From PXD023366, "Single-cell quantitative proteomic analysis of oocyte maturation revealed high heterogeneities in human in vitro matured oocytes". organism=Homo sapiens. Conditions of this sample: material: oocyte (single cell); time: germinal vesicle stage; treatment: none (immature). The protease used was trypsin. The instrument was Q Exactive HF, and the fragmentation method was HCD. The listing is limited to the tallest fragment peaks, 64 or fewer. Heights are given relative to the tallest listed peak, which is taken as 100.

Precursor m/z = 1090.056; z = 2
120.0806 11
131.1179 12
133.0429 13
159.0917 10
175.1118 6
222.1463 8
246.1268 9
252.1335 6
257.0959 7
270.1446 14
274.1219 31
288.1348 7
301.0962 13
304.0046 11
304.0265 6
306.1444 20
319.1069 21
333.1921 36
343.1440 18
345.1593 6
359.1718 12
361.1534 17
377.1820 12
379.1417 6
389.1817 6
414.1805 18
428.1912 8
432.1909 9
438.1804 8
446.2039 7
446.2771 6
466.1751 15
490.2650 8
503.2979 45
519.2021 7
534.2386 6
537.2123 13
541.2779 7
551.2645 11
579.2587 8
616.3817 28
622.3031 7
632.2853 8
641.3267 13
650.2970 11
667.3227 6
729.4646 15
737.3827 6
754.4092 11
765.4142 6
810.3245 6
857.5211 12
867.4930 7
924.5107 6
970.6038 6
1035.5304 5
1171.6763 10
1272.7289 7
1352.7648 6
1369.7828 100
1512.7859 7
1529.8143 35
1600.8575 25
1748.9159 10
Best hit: LC[Carbamidomethyl]SAFAC[Carbamidomethyl]PTSNLQIIGLWK
Match probability: 99%
Molecular formula: C98H155N25O27S2 | Calculated mass: 2178.0966 Da | Explained intensity: 75% | Bond coverage: 15 of 18 | Species: Homo sapiens | Order not fixed by the main ion series: L1-C2, S10-N11, W18-K19
Peaks accounted for: F immonium at 120.0806, C(cam) immonium at 133.0429, W immonium at 159.0917, a2 at 246.1268, b2 at 274.1219, internal-SAF-H2O at 288.1348, internal-C[Carbamidomethyl]SA-H2O at 301.0962, internal-SAF at 306.1444, internal-C[Carbamidomethyl]SA at 319.1069, y2 at 333.1921, b3-H2O at 343.1440, b3 at 361.1534, internal-SAFA at 377.1820, internal-FAC[Carbamidomethyl] at 379.1417, b4-H2O at 414.1805, b4 at 432.1909, y3 at 446.2771, internal-C[Carbamidomethyl]SAF at 466.1751, y4 at 503.2979, a5 at 551.2645, b5 at 579.2587, y5 at 616.3817, a6 at 622.3031, b6-H2O at 632.2853, internal-PTSNLQ at 641.3267, b6 at 650.2970, y6 at 729.4646, y13 2+ at 765.4142, b7 at 810.3245, y7 at 857.5211, y8 at 970.6038, y10 at 1171.6763, y11 at 1272.7289, y12-NH3 at 1352.7648, y12 at 1369.7828, y13-NH3 at 1512.7859, y13 at 1529.8143, y14 at 1600.8575